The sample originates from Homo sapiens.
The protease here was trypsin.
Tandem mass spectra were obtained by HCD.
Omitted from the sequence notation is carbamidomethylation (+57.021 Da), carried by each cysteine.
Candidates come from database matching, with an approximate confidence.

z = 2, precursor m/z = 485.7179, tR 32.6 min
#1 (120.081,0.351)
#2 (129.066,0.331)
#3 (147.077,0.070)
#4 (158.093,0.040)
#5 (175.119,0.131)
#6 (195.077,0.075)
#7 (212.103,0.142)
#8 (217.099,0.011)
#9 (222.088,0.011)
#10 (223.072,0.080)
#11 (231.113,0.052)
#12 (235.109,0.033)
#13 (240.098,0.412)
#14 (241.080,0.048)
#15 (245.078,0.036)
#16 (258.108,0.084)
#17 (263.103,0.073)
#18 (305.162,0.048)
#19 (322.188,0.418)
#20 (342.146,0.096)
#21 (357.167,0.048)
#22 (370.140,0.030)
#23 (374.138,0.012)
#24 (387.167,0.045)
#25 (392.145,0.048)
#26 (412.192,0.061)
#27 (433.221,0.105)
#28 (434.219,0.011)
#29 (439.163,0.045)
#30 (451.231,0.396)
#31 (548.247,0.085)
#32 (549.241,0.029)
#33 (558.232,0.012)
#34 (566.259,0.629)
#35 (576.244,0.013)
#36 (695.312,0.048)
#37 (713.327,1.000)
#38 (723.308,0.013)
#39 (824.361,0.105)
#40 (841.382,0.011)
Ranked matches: {"EQFN(deam)EFR": "99%"}
Modified residues: deamidation on N4
Formula: C43H59N11O15
Calculated mass: 969.4192 Da
Precursor mass error: +2.1 ppm
Bond coverage: 6 of 6
Organism: Homo sapiens
Precursor neutral mass: 969.421 Da
Annotation:
#1 (120.081,0.351) F immonium
#2 (129.066,0.331) n/a
#3 (147.077,0.070) n/a
#4 (158.093,0.040) y1-NH3
#5 (175.119,0.131) y1
#6 (195.077,0.075) n/a
#7 (212.103,0.142) n/a
#8 (217.099,0.011) n/a
#9 (222.088,0.011) n/a
#10 (223.072,0.080) n/a
#11 (231.113,0.052) n/a
#12 (235.109,0.033) internal FN(deam)-CO
#13 (240.098,0.412) b2-H2O
#14 (241.080,0.048) b2-NH3
#15 (245.078,0.036) internal N(deam)E
#16 (258.108,0.084) b2
#17 (263.103,0.073) internal FN(deam)
#18 (305.162,0.048) y2-NH3
#19 (322.188,0.418) y2
#20 (342.146,0.096) n/a
#21 (357.167,0.048) y5++
#22 (370.140,0.030) n/a
#23 (374.138,0.012) internal FN(deam)E-H2O
#24 (387.167,0.045) b3-H2O
#25 (392.145,0.048) internal FN(deam)E
#26 (412.192,0.061) y6-H2O++
#27 (433.221,0.105) y3-H2O
#28 (434.219,0.011) n/a
#29 (439.163,0.045) n/a
#30 (451.231,0.396) y3
#31 (548.247,0.085) y4-H2O
#32 (549.241,0.029) n/a
#33 (558.232,0.012) n/a
#34 (566.259,0.629) y4
#35 (576.244,0.013) n/a
#36 (695.312,0.048) y5-H2O
#37 (713.327,1.000) y5
#38 (723.308,0.013) n/a
#39 (824.361,0.105) y6-NH3
#40 (841.382,0.011) y6